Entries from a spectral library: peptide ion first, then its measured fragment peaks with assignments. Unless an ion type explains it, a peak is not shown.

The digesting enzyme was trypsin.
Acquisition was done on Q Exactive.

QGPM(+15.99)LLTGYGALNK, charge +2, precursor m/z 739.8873
129.10 47 y1-H2O
136.08 79 Imm-Y
147.11 39 y1
261.16 47 y2
266.11 33 b3-NH3
374.24 14 y3
413.15 100 b4-NH3
502.30 12 y5
526.24 28 b5-NH3
722.37 40 y7
730.88 36 prec-H2O++
731.38 47 prec-H2O++ iso1
823.44 64 y8
936.52 43 y9
1049.59 14 y10
Confidence: 0.99

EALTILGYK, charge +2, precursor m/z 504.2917
173.09 17 a2
183.08 28 b2-H2O
187.14 46 internal-LT-CO
197.13 11 internal-LT-H2O
201.09 28 b2
215.14 30 internal-LT
227.18 13 internal-IL
296.16 14 b3-H2O
310.18 13 y2
367.20 87 y3
397.21 26 b4-H2O
480.28 89 y4
593.37 59 y5
694.41 100 y6
807.50 41 y7
Confidence: 0.99

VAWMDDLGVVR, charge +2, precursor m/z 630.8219
143.12 12 a2
159.09 100 Imm-W
171.11 14 b2
175.12 10 y1
201.12 9 internal-DL-CO
229.12 11 internal-DL
430.27 12 y4
543.36 14 y5
773.41 28 y7
904.46 32 y8
Confidence: 0.99

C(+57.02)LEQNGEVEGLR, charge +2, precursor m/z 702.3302
175.12 12 y1
246.13 100 a2
274.12 29 b2
345.22 10 y3
403.16 23 b3
573.33 8 y5
759.40 25 y7
873.43 12 y8
1001.49 12 y9
1113.52 11 y10-NH3
1130.53 12 y10
Confidence: 0.99